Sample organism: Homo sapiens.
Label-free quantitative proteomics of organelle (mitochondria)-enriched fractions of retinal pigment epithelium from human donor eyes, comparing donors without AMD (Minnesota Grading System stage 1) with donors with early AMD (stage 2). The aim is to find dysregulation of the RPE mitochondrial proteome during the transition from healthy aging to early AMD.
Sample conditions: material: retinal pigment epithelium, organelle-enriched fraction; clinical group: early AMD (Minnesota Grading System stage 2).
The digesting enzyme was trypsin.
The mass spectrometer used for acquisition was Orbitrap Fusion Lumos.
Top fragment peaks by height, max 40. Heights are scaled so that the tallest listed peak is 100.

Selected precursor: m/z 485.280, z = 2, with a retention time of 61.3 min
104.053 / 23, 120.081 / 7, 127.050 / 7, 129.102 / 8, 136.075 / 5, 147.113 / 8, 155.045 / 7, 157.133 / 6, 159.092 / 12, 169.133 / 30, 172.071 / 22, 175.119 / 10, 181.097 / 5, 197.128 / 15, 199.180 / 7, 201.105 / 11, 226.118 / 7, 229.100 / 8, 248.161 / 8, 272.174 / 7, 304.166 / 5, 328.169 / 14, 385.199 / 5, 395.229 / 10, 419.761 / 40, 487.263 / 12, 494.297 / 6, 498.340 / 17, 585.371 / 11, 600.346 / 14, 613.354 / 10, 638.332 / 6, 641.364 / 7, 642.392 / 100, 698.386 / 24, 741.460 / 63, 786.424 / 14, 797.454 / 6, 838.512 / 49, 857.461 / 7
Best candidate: MPVGSPLLR 99%
Modifications: none
Molecular formula: C43H76N12O11S
Calculated mass: 968.5477 Da
Matched intensity: 62%
Cleavages seen: 6 of 8
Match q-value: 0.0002
Source protein: Large ribosomal subunit protein mL66 (MRPS18A, Q9NVS2)
Measured neutral mass: 968.545 Da
Order not fixed by the main ion series: P6-L8
Peaks accounted for:
104.053,immonium M
169.133,int. PV-CO
175.119,y1
197.128,int. PV
201.105,a2
229.100,b2
328.169,b3
419.761,y8++
498.340,y4
585.371,y5
642.392,y6
741.460,y7
838.512,y8
Further peaks fit a co-eluting peptide: GNVGFVFTK [z=2] - y1 147.113, b2 172.071, y2 248.161, y3 395.229, y4 494.297, y5 641.364, y6 698.386, y7 797.454